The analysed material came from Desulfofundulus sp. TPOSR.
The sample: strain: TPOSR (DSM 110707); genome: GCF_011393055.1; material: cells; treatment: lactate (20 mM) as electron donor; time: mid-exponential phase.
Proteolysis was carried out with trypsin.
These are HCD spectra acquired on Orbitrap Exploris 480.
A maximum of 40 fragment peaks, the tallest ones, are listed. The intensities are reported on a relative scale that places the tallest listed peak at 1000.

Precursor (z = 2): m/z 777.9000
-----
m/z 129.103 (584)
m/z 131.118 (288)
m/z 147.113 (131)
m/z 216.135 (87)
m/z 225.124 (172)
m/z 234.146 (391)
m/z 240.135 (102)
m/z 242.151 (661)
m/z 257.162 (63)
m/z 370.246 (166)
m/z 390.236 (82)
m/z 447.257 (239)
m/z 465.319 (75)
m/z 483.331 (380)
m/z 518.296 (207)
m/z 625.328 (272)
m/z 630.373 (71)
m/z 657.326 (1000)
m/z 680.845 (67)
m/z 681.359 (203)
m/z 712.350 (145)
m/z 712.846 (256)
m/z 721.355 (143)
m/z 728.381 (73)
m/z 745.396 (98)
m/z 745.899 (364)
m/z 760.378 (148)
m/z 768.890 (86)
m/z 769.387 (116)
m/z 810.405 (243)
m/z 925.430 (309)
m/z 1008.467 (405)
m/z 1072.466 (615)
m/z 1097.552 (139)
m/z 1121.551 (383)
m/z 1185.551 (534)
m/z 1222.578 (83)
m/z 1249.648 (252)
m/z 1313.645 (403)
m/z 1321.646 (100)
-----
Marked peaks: y1 +K = 147.113, y2 +S = 234.146, y4 +GV = 390.236, y5 +G = 447.257, y6 +A = 518.296, y7 +Y = 681.359, y8 +E = 810.405, y9 +D = 925.430, y10 +M[+15.9949] = 1072.466, y11 +I = 1185.551, y12 +K = 1313.645, y12++ = 657.326, y13++ +Q = 721.355, b2 +LQ = 242.151, b3 +K = 370.246, b4 +I = 483.331, b6 +M[+15.9949]D = 745.396, b11 = 1222.578, b12 +V = 1321.646, y1-H2O = 129.103, y2-H2O = 216.135, y10-CH4SO = 1008.467, y11-CH4SO = 1121.551, y12-CH4SO = 1249.648, y12-CH4SO++ = 625.328, y13-H2O++ = 712.350, y13-NH3++ = 712.846, b2-NH3 = 225.124, b4-H2O = 465.319, p-CH4SO++ = 745.899, p-H2O++ = 768.890, p-NH3++ = 769.387, internal QK = 257.162
Top hit: LQKIM[+15.9949]DEYAGGVSK, probability 99%
Modifications: oxidation on M5
Calculated monoisotopic mass: 1553.7759 Da
Mass error: +6.1 ppm
Explained intensity: 91%
Bonds covered: 13 of 13
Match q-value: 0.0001
Neutral mass: 1553.785 Da